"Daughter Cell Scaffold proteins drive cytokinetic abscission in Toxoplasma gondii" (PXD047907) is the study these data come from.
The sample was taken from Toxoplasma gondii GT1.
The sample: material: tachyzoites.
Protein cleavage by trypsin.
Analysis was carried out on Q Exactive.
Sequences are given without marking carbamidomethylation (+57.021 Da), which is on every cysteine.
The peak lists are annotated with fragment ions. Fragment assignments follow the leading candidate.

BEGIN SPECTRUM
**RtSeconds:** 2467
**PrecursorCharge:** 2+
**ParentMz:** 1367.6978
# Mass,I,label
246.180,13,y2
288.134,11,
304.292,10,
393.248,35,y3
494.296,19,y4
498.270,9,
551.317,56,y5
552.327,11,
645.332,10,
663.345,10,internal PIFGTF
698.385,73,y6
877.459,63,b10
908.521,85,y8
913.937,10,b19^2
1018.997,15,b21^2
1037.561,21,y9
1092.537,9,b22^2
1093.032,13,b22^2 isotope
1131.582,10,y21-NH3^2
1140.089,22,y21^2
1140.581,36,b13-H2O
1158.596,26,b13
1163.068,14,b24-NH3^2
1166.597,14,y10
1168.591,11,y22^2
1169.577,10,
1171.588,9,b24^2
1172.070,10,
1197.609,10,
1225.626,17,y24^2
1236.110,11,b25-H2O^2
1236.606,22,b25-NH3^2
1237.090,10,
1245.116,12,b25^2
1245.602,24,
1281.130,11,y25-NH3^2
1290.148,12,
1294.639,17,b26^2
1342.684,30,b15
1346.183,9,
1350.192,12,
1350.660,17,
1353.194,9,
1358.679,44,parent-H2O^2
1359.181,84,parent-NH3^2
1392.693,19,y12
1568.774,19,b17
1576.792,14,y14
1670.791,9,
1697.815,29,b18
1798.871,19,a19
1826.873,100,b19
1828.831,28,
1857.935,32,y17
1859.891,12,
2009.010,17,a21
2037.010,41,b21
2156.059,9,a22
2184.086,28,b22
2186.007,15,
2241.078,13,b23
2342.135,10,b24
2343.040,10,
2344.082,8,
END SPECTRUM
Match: GVQGGGPPARPPSPSPEEEPIFGTFVK (99%)
Modified residues: none
Theoretical neutral mass: 2733.3762 Da
Mass error: +1.8 ppm
Bonds covered: 15 of 26
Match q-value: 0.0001